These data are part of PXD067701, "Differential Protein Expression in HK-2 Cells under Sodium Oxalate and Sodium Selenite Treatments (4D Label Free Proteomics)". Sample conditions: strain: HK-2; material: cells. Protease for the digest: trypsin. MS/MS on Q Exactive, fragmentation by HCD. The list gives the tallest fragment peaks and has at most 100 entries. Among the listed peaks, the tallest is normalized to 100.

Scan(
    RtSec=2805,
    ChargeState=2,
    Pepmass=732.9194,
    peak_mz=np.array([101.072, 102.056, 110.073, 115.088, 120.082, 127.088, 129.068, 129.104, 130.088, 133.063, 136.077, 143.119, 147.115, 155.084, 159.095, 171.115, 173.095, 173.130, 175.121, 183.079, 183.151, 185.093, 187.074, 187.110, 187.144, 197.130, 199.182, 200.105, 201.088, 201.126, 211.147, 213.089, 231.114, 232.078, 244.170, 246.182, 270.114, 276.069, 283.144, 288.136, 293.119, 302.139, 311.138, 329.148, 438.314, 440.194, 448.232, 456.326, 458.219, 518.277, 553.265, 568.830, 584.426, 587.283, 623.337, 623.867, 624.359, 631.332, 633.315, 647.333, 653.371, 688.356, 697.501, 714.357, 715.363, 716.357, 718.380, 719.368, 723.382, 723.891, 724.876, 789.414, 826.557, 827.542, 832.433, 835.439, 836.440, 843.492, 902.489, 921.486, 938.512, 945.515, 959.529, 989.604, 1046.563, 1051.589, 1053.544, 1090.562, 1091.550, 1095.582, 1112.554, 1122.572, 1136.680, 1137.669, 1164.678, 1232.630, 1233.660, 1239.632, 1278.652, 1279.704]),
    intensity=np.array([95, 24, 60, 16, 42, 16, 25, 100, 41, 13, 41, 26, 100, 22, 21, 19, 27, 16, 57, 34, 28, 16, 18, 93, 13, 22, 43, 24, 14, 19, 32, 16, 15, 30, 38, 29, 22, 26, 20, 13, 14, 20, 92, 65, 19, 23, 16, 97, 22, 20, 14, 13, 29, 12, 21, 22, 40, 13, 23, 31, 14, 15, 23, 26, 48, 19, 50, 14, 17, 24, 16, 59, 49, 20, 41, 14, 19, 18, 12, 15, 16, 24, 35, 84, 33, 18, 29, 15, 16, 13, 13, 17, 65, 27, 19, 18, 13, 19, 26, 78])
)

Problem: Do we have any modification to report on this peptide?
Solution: No.

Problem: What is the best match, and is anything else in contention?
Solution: EAQFYEIKPLVK 99%

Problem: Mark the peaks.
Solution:
- Imm-Q, 101.072
- a1, 102.056
- Imm-F, 120.082
- y1-H2O, 129.104
- y1-NH3, 130.088
- Imm-Y, 136.077
- y1, 147.115
- a2, 173.095
- b2-H2O, 183.079
- b2, 201.088
- y2, 246.182
- b3-H2O, 311.138
- b3, 329.148
- y4-H2O, 438.314
- y4, 456.326
- y5, 584.426
- y10-H2O²⁺, 623.867
- y10-NH3²⁺, 624.359
- y6, 697.501
- y7, 826.557
- y8, 989.604
- y9, 1136.680

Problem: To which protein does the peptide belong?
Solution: BTB/POZ domain-containing protein KCTD14 (KCTD14, Q9BQ13), residues 109 to 120.

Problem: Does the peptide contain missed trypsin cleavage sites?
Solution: No.